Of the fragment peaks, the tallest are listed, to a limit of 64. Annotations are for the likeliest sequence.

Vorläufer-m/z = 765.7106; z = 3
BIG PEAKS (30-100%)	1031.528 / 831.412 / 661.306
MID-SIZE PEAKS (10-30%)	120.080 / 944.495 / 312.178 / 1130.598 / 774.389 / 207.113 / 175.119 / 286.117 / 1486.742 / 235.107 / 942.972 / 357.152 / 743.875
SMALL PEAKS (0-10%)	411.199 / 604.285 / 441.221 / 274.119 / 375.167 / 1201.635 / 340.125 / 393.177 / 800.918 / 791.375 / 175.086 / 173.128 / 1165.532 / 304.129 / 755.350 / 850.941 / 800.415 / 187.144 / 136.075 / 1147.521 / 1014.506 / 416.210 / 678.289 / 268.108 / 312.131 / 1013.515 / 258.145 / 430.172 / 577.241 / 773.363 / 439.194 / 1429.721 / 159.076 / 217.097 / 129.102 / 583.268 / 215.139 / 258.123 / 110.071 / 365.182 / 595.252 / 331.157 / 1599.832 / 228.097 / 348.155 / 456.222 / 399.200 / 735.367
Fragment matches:
175.119,y1
312.178,y2
441.221,y3
604.285,y4
661.306,y5
331.157,y5++
774.389,y6
831.412,y7
416.210,y7++
944.495,y8
1031.528,y9
1130.598,y10
1201.635,y11
1429.721,y14
1486.742,y15
743.875,y15++
1599.832,y16
800.415,y16++
850.941,y17++
235.107,b2
393.177,b4
595.252,b5
1165.532,b12
1013.515,y9-H2O
1014.506,y9-NH3
735.367,y15-NH3++
942.972,y18-H2O++
217.097,b2-H2O
274.119,b3-H2O
375.167,b4-H2O
577.241,b5-H2O
678.289,b6-H2O
791.375,b7-H2O
1147.521,b12-H2O
207.113,a2
365.182,a4
159.076,GT internal
187.144,TI-CO internal
215.139,TI internal
258.145,AVS internal
286.117,GGGN internal
304.129,TW[Oxidation] internal
430.172,YEH internal
110.071,Imm-H
120.080,Imm-F
136.075,Imm-Y
800.918,y16++ M+1
Rank 1: FSGTW[Oxidation]TIGGGNAVSLGLGYEHR
Confidence: 90%
Modifications: oxidation on W5
Chemical formula: C102H151N29O32
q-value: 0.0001

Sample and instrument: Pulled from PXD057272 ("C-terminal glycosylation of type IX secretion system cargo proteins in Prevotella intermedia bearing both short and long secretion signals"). Source organism: Prevotella intermedia ATCC 25611 = DSM 20706. Experimental condition: strain: ATCC 25611; medium: brain-heart infusion and tryptic soy broth with hemin, vitamin K and cysteine; time: 24 h growth. The protease here was trypsin. The spectra were recorded on Orbitrap Fusion Lumos.